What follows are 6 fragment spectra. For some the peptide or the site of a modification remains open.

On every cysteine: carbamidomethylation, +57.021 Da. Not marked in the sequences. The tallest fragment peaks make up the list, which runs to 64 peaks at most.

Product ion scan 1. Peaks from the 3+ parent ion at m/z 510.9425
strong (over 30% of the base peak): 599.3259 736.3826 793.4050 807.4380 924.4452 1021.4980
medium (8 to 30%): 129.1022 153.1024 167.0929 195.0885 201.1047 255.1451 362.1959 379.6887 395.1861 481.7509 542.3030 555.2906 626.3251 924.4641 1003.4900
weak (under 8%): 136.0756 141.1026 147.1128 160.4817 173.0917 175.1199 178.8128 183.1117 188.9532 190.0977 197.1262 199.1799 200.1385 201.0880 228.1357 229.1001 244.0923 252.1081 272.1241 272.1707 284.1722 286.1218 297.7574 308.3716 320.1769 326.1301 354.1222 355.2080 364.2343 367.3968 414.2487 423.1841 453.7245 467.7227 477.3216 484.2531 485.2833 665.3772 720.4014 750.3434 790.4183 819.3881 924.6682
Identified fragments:
ion	m/z
b7	807.4380
y5	555.2906
y7 2+	362.1959
y6	626.3251
y1-H2O	129.1022
b3	364.2343
y1	147.1128
y3	355.2080
y2	284.1722
y9-H2O 2+	467.7227
y4	484.2531
b7-NH3	790.4183
b4	477.3216
a2	199.1799
Top candidate: ILHLTDNPAAEAHK with an M+1 precursor - fairly high

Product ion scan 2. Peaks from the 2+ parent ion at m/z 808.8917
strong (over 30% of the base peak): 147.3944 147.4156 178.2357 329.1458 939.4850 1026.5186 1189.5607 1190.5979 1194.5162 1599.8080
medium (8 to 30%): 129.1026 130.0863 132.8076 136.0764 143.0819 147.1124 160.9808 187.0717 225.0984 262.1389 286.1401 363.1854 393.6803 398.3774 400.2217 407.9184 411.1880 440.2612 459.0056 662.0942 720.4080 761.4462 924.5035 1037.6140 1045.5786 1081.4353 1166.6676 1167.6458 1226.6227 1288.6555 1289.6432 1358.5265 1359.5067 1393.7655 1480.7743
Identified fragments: -
Top candidate: unidentified

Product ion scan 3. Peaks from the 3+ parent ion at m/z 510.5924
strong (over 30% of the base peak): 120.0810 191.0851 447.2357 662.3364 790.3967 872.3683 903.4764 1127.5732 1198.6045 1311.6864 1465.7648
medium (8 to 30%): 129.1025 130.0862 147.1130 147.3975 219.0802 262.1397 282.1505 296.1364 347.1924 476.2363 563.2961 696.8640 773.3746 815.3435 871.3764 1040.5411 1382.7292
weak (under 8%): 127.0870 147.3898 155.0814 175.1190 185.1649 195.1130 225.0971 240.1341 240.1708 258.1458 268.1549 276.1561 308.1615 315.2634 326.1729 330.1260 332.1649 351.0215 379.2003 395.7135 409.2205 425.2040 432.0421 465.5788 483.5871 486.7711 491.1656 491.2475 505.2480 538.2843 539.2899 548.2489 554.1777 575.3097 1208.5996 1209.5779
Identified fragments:
ion	m/z
y11	1198.6045
y12	1311.6864
y10	1127.5732
y7	790.3967
y6	662.3364
a2	191.0851
y8	903.4764
y9	1040.5411
y1	147.1130
y3	347.1924
b2	219.0802
y4	476.2363
y1-H2O	129.1025
y1-NH3	130.0862
y13	1382.7292
y7-NH3	773.3746
b6-CH4SO	563.2961
ASH internal	296.1364
y2-H2O	258.1458
y2	276.1561
LASH internal	409.2205
b2-CH4SO	155.0814
SH internal	225.0971
y5	575.3097
b3	332.1649
Top candidate: M(ox)ALASHLQSVEAEK - high

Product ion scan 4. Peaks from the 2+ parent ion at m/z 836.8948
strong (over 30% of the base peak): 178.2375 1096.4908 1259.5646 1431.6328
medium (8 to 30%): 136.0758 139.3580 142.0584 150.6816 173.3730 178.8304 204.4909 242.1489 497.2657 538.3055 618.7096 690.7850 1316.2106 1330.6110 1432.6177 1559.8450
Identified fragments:
ion	m/z
y9	1096.4908
y12	1431.6328
y10	1259.5646
b2	242.1489
y11	1330.6110
y4	538.3055
imm. Y	136.0758
Top candidate: LQTAYGEQEDTVYR - fairly high

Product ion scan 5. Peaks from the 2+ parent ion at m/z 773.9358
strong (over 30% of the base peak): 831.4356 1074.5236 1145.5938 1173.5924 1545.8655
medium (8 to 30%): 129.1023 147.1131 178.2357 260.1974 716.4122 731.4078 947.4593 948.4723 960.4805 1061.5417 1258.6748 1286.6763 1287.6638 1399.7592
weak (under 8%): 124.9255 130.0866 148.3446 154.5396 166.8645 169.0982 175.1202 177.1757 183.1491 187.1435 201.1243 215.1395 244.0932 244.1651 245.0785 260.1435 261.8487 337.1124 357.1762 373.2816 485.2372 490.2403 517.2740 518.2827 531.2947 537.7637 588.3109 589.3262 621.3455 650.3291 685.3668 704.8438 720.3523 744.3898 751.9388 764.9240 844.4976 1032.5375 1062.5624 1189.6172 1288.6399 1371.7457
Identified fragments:
ion	m/z
p	1545.8655
b10	1173.5924
b9	1074.5236
a10	1145.5938
b7	831.4356
y2	260.1974
b11	1286.6763
y1	147.1131
b6	716.4122
a11	1258.6748
b12	1399.7592
b8	960.4805
y1-H2O	129.1023
y3	373.2816
b9 2+	537.7637
y1-NH3	130.0866
y12-H2O	1371.7457
b4	490.2403
EN internal	244.0932
DE internal	245.0785
p-NH3 2+	764.9240
Top candidate: RFGEILDENVILK with an M+1 precursor - low; or RFGELLDENVILK with an M+1 precursor - low

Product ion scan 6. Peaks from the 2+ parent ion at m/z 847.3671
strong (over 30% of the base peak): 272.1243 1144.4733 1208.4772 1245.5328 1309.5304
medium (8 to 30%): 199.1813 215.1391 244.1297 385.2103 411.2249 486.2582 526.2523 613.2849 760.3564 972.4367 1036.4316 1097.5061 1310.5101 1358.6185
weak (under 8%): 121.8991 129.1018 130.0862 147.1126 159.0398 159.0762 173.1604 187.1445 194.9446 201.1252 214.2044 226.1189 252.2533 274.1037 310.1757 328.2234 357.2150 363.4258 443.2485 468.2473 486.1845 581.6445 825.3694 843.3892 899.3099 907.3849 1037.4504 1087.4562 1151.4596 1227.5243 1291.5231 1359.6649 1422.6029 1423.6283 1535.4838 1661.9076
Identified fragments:
ion	m/z
b2	272.1243
y11-CH4SO	1245.5328
y10	1208.4772
y11	1309.5304
y5	613.2849
y6	760.3564
b3	385.2103
IT internal	215.1391
y3	411.2249
y8-CH4SO	972.4367
a2	244.1297
y4	526.2523
y12-CH4SO	1358.6185
y8	1036.4316
b4	486.2582
y9	1151.4596
y2	310.1757
IIT internal	328.2234
y1	147.1126
y1-H2O	129.1018
y11-H2O	1291.5231
y7	907.3849
y7-CH4SO	843.3892
y9-CH4SO	1087.4562
y12	1422.6029
b4-H2O	468.2473
IT-CO internal	187.1445
a3	357.2150
TGD internal	274.1037
TG internal	159.0762
b1	159.0398
y1-NH3	130.0862
Top candidate: (carb)-DIITGDEM(ox)FSDTYK - fairly high

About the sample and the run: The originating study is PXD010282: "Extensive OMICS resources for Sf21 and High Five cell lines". Species listed for the study: Spodoptera frugiperda and Trichoplusia ni. Protein digestion was performed with trypsin. These are deconvoluted peaks, so an ion of higher charge, the precursor included, can appear at its 1+ m/z.